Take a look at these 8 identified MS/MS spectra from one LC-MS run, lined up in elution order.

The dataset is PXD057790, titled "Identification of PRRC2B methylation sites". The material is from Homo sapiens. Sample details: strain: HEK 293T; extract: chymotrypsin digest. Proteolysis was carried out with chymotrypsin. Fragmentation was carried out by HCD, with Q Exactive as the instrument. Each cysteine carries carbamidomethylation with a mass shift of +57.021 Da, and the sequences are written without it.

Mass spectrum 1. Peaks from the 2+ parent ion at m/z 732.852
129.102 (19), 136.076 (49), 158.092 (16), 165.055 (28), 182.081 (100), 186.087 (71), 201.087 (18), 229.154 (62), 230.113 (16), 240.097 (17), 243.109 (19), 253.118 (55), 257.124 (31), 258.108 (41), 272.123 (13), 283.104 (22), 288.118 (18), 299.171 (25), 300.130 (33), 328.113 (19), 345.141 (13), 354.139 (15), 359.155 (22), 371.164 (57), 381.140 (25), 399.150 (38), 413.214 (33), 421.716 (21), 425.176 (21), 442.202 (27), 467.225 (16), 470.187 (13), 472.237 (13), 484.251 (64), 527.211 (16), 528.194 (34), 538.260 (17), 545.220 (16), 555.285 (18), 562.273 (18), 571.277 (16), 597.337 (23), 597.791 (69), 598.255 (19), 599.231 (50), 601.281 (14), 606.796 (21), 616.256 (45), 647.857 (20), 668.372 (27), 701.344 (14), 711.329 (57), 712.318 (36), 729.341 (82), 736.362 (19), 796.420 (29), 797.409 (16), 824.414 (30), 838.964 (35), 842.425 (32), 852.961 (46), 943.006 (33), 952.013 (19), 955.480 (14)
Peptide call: QESAEAILGQNAAY
Confidence: 99%
Explained intensity: 59%
Observed mass: 1463.689 Da
Assignments: 182.081 is y1 | 729.341 is b7 | 186.087 is int. GQ | 371.164 is int. GQNA | 711.329 is b7-H2O | 253.118 is y2 | 599.231 is b6-NH3 | 136.076 is Y immonium | 616.256 is b6 | 258.108 is b2 | 399.150 is b4-NH3 | 712.318 is b7-NH3 | 528.194 is b5-NH3 | 300.130 is int. GQN | 413.214 is int. LGQN | 842.425 is b8 | 257.124 is int. NAA | 824.414 is b8-H2O | 299.171 is int. LGQ | 359.155 is int. SAEA | 243.109 is int. QN | 736.362 is y7 | 328.113 is b3-NH3 | 288.118 is int. ESA | 201.087 is int. AE | 240.097 is b2-H2O | 527.211 is b5-H2O | 545.220 is b5 | 158.092 is int. GQ-CO | 230.113 is a2 | 701.344 is a7 | 272.123 is int. AEA | 345.141 is b3

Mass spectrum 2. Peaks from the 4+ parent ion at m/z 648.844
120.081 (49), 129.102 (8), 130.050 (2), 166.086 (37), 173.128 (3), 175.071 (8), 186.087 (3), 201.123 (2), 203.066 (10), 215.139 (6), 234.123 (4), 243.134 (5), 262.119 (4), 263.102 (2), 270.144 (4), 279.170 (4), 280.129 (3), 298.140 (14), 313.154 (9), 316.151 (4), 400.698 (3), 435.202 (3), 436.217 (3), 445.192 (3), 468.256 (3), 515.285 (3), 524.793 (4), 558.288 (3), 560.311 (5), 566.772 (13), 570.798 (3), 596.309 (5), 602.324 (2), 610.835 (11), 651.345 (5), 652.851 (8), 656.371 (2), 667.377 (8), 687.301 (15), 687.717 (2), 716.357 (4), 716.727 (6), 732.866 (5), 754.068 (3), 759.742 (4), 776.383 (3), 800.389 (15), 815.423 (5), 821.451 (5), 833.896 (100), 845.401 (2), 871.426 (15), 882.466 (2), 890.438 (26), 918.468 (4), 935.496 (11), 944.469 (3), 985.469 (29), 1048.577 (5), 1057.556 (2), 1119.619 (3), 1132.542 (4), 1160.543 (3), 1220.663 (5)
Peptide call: DSLESGIKSDQVITAINGIKDKNF
Confidence: 99%
Explained intensity: 40%
Observed mass: 2591.347 Da
Assignments: 120.081 is F immonium | 166.086 is y1 | 298.140 is b3-H2O | 935.496 is y8 | 610.835 is y11²⁺ | 203.066 is b2 | 667.377 is y12²⁺ | 175.071 is a2 | 716.727 is y20³⁺ | 1220.663 is y11 | 651.345 is y5 | 560.311 is y10²⁺ | 821.451 is y7 | 1048.577 is y9 | 316.151 is b3 | 759.742 is y21³⁺ | 918.468 is y8-NH3 | 524.793 is y9²⁺ | 262.119 is y2-H2O | 280.129 is y2 | 1160.543 is b11 | 1119.619 is y10 | 468.256 is y8²⁺ | 445.192 is b4 | 263.102 is y2-NH3 | 602.324 is y11-NH3²⁺ | 687.717 is y19³⁺
Likely also present: RATENDIANFF/2 at m/z 649.31, with 313.154 is y2 | 687.301 is b6 | 800.389 is b7 | 871.426 is b8 | 985.469 is b9 | 1132.542 is b10

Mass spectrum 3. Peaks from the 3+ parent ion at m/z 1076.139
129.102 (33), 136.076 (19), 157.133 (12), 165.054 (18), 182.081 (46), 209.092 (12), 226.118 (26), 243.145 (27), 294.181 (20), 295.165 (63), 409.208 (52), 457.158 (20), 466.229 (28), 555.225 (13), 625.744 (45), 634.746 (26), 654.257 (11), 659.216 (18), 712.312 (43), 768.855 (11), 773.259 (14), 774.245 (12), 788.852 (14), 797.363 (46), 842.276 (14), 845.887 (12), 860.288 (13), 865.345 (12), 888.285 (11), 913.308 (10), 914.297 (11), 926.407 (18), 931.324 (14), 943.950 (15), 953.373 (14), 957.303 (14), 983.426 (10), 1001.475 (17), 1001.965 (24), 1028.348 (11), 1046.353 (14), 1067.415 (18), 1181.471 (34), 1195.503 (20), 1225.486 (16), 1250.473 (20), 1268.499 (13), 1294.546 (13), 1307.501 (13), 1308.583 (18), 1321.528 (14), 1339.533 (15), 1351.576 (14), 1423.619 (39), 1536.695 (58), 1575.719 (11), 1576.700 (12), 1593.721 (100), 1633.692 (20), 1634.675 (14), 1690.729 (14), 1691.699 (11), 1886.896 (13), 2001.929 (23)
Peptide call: NKPGGPMDEGPDLDLGPPVDPDEDSDNSAIY
Confidence: 90%
Explained intensity: 60%
Observed mass: 3225.395 Da
Assignments: 1593.721 is b16 | 295.165 is y2 | 1536.695 is b15 | 409.208 is int. PPVD | 182.081 is y1 | 797.363 is b8 | 712.312 is b14²⁺ | 1423.619 is b14 | 243.145 is b2 | 226.118 is b2-NH3 | 2001.929 is b20 | 457.158 is int. DPDE | 1633.692 is y15 | 294.181 is int. PPV | 1195.503 is b12 | 136.076 is Y immonium | 926.407 is b9 | 1308.583 is b13 | 659.216 is int. PDEDSD | 1001.475 is b20²⁺ | 1225.486 is y11 | 943.950 is b19²⁺ | 1690.729 is y16 | 788.852 is b16-NH3²⁺ | 555.225 is int. PGGPMD | 1886.896 is b19 | 845.887 is b17²⁺ | 1576.700 is b16-NH3 | 768.855 is b15²⁺ | 1575.719 is b16-H2O | 983.426 is b10

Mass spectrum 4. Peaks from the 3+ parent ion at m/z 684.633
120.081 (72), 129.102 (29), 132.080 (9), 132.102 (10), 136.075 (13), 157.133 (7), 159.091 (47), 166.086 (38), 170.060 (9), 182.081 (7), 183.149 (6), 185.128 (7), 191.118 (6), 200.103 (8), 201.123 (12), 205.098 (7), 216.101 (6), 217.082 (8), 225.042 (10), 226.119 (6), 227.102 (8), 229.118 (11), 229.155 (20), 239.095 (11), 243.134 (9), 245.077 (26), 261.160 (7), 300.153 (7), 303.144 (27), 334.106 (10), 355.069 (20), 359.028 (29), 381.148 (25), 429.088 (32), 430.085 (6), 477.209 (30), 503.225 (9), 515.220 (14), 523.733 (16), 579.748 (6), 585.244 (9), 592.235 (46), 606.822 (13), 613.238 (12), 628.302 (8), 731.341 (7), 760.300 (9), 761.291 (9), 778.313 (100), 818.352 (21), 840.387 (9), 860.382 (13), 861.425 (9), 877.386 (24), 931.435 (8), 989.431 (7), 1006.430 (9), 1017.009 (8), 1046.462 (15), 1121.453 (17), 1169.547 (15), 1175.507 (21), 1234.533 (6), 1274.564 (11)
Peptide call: WEKDGMALDEVWDSSHF
Confidence: 99%
Explained intensity: 60%
Observed mass: 2050.877 Da
Assignments: 778.313 is y6 | 120.081 is F immonium | 159.091 is W immonium | 592.235 is y5 | 166.086 is y1 | 477.209 is y4 | 303.144 is y2 | 245.077 is int. DE | 877.386 is y7 | 818.352 is b7 | 1175.507 is b10 | 1121.453 is y9 | 523.733 is b9²⁺ | 1046.462 is b9 | 515.220 is b9-NH3²⁺ | 860.382 is y15-NH3²⁺ | 201.123 is int. LD-CO | 229.118 is int. LD | 1274.564 is b11 | 760.300 is y6-H2O | 1006.430 is y8 | 217.082 is int. DE-CO | 931.435 is b8 | 157.133 is int. AL-CO | 300.153 is int. ALD | 185.128 is int. AL | 1234.533 is y10 | 579.748 is b10-NH3²⁺

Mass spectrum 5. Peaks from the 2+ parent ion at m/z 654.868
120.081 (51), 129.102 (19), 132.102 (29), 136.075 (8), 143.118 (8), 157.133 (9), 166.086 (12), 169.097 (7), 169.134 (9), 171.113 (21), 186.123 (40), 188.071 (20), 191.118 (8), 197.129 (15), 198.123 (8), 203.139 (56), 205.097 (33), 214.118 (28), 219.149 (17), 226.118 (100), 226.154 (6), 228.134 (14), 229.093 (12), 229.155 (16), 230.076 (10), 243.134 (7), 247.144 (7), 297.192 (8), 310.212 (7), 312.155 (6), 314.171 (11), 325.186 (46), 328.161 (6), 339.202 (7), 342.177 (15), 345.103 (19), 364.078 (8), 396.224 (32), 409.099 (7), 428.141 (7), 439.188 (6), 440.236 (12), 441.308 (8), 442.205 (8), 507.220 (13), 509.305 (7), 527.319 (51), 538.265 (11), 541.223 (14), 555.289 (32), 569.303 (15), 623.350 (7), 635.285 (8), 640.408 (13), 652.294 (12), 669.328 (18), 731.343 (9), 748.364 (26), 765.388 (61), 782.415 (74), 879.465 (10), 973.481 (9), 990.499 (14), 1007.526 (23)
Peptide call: NVNNLNLPQVAL
Confidence: 99%
Explained intensity: 61%
Observed mass: 1307.721 Da
Assignments: 226.118 is int. PQ | 782.415 is b7 | 765.388 is b7-NH3 | 203.139 is y2 | 527.319 is y5 | 325.186 is int. NLP | 186.123 is a2 | 555.289 is b5 | 396.224 is int. PQVA | 132.102 is y1 | 214.118 is b2 | 1007.526 is b9 | 171.113 is int. VA | 669.328 is b6 | 342.177 is int. NNL | 228.134 is int. NL | 990.499 is b9-NH3 | 640.408 is y6 | 229.093 is int. NN | 538.265 is b5-NH3 | 879.465 is b8 | 143.118 is int. VA-CO | 442.205 is b4 | 198.123 is int. PQ-CO | 339.202 is int. LPQ | 328.161 is b3

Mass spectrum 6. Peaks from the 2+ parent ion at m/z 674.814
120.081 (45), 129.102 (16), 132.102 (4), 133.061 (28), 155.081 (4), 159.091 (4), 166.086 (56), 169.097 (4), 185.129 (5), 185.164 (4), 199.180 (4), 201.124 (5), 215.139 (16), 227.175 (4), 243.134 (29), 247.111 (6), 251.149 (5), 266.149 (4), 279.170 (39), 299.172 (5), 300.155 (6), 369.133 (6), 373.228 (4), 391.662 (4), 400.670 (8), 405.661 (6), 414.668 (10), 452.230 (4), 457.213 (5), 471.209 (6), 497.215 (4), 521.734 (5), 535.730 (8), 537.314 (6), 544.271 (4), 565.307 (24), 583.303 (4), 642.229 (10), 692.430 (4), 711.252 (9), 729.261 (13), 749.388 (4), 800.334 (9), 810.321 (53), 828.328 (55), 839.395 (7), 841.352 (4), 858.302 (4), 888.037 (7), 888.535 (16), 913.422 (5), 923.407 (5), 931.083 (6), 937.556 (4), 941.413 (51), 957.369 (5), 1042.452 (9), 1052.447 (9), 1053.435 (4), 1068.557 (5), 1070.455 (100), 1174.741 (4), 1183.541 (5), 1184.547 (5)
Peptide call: ACHGTDSVLELF
Confidence: 99%
Explained intensity: 68%
Observed mass: 1347.613 Da
Assignments: 1070.455 is b10 | 166.086 is y1 | 828.328 is b8 | 810.321 is b8-H2O | 941.413 is b9 | 120.081 is F immonium | 279.170 is y2 | 243.134 is int. LE | 215.139 is int. LE-CO | 729.261 is b7 | 414.668 is b8²⁺ | 642.229 is b6 | 1052.447 is b10-H2O | 711.252 is b7-H2O | 800.334 is a8 | 535.730 is b10²⁺ | 471.209 is b9²⁺ | 405.661 is b8-H2O²⁺ | 369.133 is b3 | 1184.547 is b11+i | 923.407 is b9-H2O | 1183.541 is b11 | 913.422 is a9

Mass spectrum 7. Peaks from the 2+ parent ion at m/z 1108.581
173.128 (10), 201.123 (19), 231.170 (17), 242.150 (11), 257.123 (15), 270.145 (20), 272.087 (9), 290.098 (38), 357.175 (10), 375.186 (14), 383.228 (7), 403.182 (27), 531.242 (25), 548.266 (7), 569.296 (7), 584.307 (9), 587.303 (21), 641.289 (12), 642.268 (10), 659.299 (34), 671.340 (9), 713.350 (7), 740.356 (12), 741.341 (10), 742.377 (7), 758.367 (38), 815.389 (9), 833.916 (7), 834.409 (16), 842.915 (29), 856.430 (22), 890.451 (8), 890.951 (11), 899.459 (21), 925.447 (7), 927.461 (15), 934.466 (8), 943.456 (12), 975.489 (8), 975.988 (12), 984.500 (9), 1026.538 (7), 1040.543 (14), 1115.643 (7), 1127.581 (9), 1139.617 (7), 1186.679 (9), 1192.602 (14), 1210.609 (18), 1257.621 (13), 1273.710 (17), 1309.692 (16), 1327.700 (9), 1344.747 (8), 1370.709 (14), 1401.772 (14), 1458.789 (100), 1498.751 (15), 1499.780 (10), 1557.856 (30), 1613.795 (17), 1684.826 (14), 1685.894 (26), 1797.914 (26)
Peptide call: SSDLQQVGGASARIQDALSTVL
Confidence: 99%
Explained intensity: 71%
Observed mass: 2215.147 Da
Assignments: 1458.789 is y15 | 290.098 is b3 | 758.367 is b7 | 659.299 is b6 | 1557.856 is y16 | 842.915 is b17²⁺ | 403.182 is b4 | 1797.914 is b18 | 531.242 is b5 | 899.459 is b18²⁺ | 201.123 is int. LS | 231.170 is y2 | 1613.795 is b16 | 1273.710 is y12 | 834.409 is b17-NH3²⁺ | 1498.751 is b15 | 257.123 is int. QQ | 1370.709 is b14 | 375.186 is a4 | 1684.826 is b17 | 1401.772 is y14 | 1257.621 is b13 | 641.289 is b6-H2O | 740.356 is b7-H2O | 943.456 is b10 | 242.150 is int. LQ | 890.951 is b18-NH3²⁺ | 357.175 is int. DLQ | 173.128 is int. LS-CO | 642.268 is b6-NH3 | 741.341 is b7-NH3 | 272.087 is b3-H2O | 984.500 is b20-H2O²⁺ | 1186.679 is y11 | 815.389 is b8 | 934.466 is b19-NH3²⁺ | 890.451 is b18-H2O²⁺ | 1344.747 is y13 | 833.916 is b17-H2O²⁺ | 1115.643 is y10

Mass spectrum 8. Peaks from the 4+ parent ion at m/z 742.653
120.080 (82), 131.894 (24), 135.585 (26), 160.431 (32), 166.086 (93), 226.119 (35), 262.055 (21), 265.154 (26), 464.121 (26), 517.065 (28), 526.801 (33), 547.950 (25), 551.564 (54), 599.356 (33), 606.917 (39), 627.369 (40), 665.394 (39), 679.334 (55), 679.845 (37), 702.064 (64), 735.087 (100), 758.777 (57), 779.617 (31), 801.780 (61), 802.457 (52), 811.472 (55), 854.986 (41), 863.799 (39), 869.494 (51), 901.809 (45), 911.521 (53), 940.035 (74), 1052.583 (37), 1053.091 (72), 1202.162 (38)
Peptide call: APRKGKEKKEEQVISLGPQVAEGENVF
Confidence: 90%
Explained intensity: 63%
Observed mass: 2966.583 Da
Assignments: 735.087 is b20³⁺ | 166.086 is y1 | 120.080 is F immonium | 940.035 is b17²⁺ | 1053.091 is b19²⁺+i | 702.064 is b19³⁺ | 801.780 is b22³⁺ | 758.777 is b21³⁺ | 811.472 is b14²⁺ | 911.521 is b16²⁺ | 802.457 is b14-H2O²⁺ | 901.809 is b25³⁺ | 854.986 is b15²⁺ | 863.799 is b24³⁺ | 1202.162 is b22²⁺ | 1052.583 is b19²⁺ | 226.119 is int. PQ | 265.154 is y2